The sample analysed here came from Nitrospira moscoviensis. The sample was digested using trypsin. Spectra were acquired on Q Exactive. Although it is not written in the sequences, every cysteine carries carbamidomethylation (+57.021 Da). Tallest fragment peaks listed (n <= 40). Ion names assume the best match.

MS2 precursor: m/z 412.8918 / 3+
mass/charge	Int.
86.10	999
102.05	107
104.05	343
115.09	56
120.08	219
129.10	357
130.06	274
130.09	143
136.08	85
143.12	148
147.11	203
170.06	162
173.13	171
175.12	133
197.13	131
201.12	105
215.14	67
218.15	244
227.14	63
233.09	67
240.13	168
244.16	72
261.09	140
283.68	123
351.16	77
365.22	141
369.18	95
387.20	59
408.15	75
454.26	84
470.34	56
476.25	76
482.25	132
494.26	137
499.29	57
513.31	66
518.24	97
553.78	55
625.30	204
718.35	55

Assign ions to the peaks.
m/z 147.11: y(1)
m/z 218.15: y(2)
m/z 365.22: y(3)
m/z 494.26: y(4)
m/z 625.30: y(5)
m/z 499.29: b(4)
m/z 129.10: y(1)-H2O
m/z 130.09: y(1)-NH3
m/z 201.12: y(2)-NH3
m/z 476.25: y(4)-H2O
m/z 240.13: b(2)-NH3
m/z 120.08: b(2)-H2O 2+
m/z 369.18: b(3)-NH3
m/z 482.25: b(4)-NH3
m/z 233.09: int. ME-CO
m/z 261.09: int. ME
m/z 408.15: int. MEF
m/z 86.10: Imm-L/I
m/z 102.05: Imm-E
m/z 104.05: Imm-M

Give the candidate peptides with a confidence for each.
QKELLMEFAK, almost certain, 99%

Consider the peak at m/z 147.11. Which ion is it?
m/z 147.11 is labelled y(1), which refers to the last residue (K), charge 1+.